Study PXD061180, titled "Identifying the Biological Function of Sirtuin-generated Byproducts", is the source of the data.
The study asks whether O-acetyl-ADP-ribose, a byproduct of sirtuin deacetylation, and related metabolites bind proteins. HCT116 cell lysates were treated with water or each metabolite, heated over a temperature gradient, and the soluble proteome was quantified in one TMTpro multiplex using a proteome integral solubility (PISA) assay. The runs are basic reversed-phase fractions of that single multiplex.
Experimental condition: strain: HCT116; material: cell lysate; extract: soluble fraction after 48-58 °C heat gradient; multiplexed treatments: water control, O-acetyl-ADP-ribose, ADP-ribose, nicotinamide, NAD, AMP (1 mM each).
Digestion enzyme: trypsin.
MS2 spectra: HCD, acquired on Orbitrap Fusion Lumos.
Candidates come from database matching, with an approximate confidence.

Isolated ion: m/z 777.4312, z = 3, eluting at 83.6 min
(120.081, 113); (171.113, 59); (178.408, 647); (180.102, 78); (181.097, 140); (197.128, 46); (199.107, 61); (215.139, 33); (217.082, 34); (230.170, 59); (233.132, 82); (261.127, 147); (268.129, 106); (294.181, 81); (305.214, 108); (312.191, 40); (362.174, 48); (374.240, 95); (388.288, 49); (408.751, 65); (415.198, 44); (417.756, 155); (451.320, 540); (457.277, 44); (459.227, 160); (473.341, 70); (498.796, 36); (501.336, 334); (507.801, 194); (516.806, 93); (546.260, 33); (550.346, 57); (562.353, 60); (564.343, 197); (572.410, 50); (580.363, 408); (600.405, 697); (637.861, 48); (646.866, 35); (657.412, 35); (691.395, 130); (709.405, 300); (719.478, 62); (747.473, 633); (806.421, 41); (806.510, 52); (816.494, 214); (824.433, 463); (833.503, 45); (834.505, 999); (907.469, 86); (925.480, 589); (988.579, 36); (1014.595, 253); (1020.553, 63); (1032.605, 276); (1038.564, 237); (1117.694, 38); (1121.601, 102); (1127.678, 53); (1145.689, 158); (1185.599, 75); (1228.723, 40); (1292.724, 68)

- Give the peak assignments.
  451.320 → y1 +K(+304.21)
580.363 → y2 +E
709.405 → y3 +E
824.433 → y4 +D
925.480 → y5 +T
1038.564 → y6 +L
1185.599 → y7 +M(+15.99)
501.336 → b2 +(+304.21)-PV
600.405 → b3 +V
747.473 → b4 +F
834.505 → b5 +S
1032.605 → b7 +PT
1145.689 → b8 +L
1292.724 → b9 +M(+15.99)
562.353 → y2-H2O
691.395 → y3-H2O
806.421 → y4-H2O
907.469 → y5-H2O
1020.553 → y6-H2O
1121.601 → y7-CH4SO
816.494 → b5-H2O
1014.595 → b7-H2O
1127.678 → b8-H2O
1228.723 → b9-CH4SO
473.341 → a2
572.410 → a3
719.478 → a4
806.510 → a5
1117.694 → a8
171.113 → int PT-CO
181.097 → int PT-H2O
197.128 → int TL-H2O
199.107 → int PT
215.139 → int TL
217.082 → int TD
233.132 → int LM(+15.99)-CO
261.127 → int LM(+15.99)
294.181 → int PTL-H2O
312.191 → int PTL
362.174 → int TLM(+15.99)
459.227 → int PTLM(+15.99)
120.081 → imm. F
305.214 → intact tag

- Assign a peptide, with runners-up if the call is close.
  (+304.21)-PVVFSPTLM(+15.99)LTDEEK(+304.21)
Match probability: 0.99